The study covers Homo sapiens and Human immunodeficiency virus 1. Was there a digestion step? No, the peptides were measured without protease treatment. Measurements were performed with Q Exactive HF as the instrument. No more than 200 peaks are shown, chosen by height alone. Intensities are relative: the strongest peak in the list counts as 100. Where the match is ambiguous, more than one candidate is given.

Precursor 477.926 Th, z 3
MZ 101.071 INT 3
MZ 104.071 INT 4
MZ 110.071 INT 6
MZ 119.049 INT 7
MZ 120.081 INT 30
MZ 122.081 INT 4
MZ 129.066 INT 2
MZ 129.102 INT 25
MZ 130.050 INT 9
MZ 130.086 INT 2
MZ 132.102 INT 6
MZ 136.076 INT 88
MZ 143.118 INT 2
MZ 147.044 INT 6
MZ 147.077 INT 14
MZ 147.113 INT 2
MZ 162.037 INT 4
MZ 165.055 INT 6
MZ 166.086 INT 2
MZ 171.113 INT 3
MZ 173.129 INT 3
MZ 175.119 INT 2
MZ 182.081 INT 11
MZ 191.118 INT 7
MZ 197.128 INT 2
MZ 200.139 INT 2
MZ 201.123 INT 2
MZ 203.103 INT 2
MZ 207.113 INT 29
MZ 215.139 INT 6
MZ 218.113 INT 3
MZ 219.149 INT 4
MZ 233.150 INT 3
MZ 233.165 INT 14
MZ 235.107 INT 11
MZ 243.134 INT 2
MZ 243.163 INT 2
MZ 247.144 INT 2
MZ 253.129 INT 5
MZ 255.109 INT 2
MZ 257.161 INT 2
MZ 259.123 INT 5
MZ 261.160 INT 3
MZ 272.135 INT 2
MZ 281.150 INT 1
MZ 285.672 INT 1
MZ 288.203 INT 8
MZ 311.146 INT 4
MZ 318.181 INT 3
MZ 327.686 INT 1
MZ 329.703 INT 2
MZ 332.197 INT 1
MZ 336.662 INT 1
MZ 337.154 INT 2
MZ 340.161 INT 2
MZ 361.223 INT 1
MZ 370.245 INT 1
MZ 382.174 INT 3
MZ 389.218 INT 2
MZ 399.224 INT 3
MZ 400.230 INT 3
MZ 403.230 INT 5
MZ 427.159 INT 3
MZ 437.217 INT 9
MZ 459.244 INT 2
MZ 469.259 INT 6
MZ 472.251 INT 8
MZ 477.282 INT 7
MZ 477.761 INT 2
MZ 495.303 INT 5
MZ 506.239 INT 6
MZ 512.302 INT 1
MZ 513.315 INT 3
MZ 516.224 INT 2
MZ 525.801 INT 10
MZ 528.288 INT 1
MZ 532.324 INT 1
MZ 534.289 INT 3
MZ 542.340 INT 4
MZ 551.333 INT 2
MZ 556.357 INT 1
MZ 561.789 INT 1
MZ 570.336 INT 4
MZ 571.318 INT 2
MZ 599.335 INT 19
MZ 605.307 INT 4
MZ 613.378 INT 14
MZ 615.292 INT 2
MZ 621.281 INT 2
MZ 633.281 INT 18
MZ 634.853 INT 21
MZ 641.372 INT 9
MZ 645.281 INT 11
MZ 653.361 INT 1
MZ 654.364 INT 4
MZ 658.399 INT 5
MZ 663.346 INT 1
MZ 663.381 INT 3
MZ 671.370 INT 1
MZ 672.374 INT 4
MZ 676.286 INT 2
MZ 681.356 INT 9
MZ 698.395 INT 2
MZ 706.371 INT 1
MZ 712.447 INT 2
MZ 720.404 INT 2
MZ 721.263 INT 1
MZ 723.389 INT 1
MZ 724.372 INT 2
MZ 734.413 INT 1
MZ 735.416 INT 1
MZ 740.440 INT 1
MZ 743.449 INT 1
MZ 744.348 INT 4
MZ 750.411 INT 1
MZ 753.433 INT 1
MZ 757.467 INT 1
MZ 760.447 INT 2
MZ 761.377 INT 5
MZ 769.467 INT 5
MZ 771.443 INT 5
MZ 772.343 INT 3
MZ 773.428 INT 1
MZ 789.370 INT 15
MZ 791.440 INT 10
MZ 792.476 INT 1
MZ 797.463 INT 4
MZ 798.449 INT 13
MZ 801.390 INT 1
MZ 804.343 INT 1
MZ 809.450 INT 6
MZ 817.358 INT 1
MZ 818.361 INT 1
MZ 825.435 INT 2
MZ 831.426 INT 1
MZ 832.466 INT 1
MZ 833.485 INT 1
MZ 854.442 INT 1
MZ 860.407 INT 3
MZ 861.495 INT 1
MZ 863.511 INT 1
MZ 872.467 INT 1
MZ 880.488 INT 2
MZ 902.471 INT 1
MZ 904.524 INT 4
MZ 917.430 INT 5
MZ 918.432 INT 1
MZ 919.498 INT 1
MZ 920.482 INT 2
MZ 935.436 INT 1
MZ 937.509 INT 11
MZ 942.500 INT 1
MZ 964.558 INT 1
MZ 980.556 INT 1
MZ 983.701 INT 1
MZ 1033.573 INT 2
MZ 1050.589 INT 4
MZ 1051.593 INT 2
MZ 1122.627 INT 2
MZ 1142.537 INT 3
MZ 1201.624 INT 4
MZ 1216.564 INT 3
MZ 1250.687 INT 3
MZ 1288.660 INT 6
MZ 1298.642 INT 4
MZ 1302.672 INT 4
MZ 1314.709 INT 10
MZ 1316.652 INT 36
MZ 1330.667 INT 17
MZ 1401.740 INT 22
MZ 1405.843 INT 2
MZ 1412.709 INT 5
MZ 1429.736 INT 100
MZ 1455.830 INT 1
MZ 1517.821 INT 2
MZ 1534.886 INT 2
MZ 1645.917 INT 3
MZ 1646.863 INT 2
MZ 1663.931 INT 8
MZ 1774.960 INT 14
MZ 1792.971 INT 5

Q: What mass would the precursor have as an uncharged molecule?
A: 1430.756 Da, calculated as (m/z − 1.00728) × 3.

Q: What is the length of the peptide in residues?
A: It contains 13 residues.

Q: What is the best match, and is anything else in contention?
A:
1) YAFLGAKFKTSAQ (99%)

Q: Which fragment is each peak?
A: y1 at 147.077, y2 at 218.113, y5 at 534.289, y6 at 681.356, y7 at 809.450, y8 at 880.488, y9 at 937.509, y9(2+) at 469.259, y10 at 1050.589, y10(2+) at 525.801, y11(2+) at 599.335, y12(2+) at 634.853, b2 at 235.107, b3 at 382.174, y1-H2O at 129.066, y1-NH3 at 130.050, y6-H2O at 663.346, y7-H2O at 791.440, y9-H2O at 919.498, y9-NH3 at 920.482, y10-NH3 at 1033.573, y12-H2O at 1250.687, b6-H2O at 605.307, a2 at 207.113, parent-NH3(3+) at 472.251, internal GAK at 257.161, internal FLG at 318.181, internal AFL at 332.197, internal LGAK at 370.245, internal AFLG at 389.218, imm(Q) at 101.071, imm(F) at 120.081, imm(Y) at 136.076, y10+i at 1051.593

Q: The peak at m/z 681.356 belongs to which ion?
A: The ion y6 accounts for m/z 681.356: the last 6 residues (FKTSAQ), charge 1+.

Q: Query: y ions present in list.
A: y1, y2, y5, y6, y7, y8, y9, y10, y11 and y12.

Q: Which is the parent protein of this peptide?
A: C-X-C chemokine receptor type 4 (CXCR4, P61073, Homo sapiens), residues 302 to 314.

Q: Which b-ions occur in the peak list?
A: b2 and b3.